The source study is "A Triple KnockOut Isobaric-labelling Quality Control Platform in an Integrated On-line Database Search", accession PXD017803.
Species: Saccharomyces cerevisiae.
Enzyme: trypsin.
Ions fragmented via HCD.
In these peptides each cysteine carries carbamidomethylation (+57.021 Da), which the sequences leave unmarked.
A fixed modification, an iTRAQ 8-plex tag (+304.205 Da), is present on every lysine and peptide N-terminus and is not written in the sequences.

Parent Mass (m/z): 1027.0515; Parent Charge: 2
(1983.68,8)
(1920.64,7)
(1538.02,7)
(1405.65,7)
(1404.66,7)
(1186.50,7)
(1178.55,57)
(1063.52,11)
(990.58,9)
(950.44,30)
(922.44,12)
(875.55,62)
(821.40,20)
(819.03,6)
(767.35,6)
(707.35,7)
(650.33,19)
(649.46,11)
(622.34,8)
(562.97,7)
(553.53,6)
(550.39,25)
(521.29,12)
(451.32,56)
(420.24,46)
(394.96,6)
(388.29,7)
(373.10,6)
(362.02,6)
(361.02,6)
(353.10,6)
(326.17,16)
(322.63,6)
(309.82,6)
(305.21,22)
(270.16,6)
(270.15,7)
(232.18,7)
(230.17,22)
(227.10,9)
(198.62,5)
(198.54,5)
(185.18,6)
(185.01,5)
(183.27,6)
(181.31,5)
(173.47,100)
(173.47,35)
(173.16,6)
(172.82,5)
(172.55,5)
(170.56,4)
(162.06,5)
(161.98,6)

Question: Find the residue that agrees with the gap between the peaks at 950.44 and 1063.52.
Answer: The spacing of 113.08 matches leucine or isoleucine (L/I), whose residue mass is 113.08.

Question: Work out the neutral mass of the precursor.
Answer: 2052.088 Da, obtained as 2 × (m/z − 1.00728).

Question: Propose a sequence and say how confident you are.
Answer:
#1 DTEGNELDPEVVK | 99%

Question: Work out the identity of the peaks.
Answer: int PE 227.10, cleaved tag 305.21, int LDP 326.17, b1 420.24, y1 451.32, b2 521.29, y2 550.39, a3 622.34, y3 649.46, b3 650.33, b4 707.35, b5 821.40, y5 875.55, a6 922.44, b6 950.44, y6 990.58, b7 1063.52, b8 1178.55, b10 1404.66, b10 isotope 1405.65

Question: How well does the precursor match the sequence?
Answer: The error is +2.3 ppm, given a calculated m/z of 1027.0491.

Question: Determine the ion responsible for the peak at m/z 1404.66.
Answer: The signal at m/z 1404.66 corresponds to b10, namely the first 10 residues (DTEGNELDPE), charge 1+.

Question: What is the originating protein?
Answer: Dolichyl-phosphate-mannose--protein mannosyltransferase 1 (PMT1, P33775), residues 785 to 797.